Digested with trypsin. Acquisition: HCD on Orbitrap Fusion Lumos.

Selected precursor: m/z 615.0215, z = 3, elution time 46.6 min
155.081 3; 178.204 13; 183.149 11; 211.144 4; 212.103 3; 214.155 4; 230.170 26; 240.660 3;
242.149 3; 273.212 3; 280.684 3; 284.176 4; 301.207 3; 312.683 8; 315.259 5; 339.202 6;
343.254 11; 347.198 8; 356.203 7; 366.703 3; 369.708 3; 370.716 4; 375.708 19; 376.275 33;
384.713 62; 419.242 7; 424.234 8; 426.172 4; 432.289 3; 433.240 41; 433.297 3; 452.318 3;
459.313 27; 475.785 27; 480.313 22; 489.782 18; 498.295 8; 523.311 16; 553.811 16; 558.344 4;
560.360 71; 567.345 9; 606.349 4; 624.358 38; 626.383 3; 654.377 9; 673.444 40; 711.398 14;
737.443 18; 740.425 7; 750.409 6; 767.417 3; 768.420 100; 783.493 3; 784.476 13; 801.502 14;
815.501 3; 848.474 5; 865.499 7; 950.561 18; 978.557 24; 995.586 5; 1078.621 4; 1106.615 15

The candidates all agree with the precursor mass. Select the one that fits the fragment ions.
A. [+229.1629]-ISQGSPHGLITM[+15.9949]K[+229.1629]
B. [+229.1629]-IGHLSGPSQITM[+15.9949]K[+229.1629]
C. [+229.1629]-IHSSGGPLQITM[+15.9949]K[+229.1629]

Best fit: C

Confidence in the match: 0.99
Peak assignments:
- 155.081: internal-GP
- 183.149: internal-PL-CO
- 211.144: internal-PL
- 212.103: internal-GGP
- 214.155: internal-LQ-CO
- 230.170: whole tag
- 240.660: b2²⁺
- 242.149: internal-LQ
- 280.684: y3-CH4SO²⁺
- 284.176: b3²⁺
- 312.683: y3²⁺
- 315.259: a1
- 339.202: internal-PLQ
- 343.254: b1
- 347.198: b5-H2O²⁺
- 356.203: b5²⁺
- 375.708: b6-H2O²⁺
- 376.275: y1
- 384.713: b6²⁺
- 424.234: b7-H2O²⁺
- 433.240: b7²⁺
- 452.318: a2
- 459.313: y2-CH4SO
- 480.313: b2
- 489.782: b8²⁺
- 523.311: y2
- 553.811: b9²⁺
- 560.360: y3-CH4SO
- 567.345: b3
- 606.349: y3-H2O
- 624.358: y3
- 626.383: a4
- 654.377: b4
- 673.444: y4-CH4SO
- 711.398: b5
- 737.443: y4
- 740.425: a6
- 750.409: b6-H2O
- 768.420: b6
- 801.502: y5-CH4SO
- 848.474: y5-NH3
- 865.499: y5
- 950.561: a8
- 978.557: b8
- 1078.621: a9
- 1106.615: b9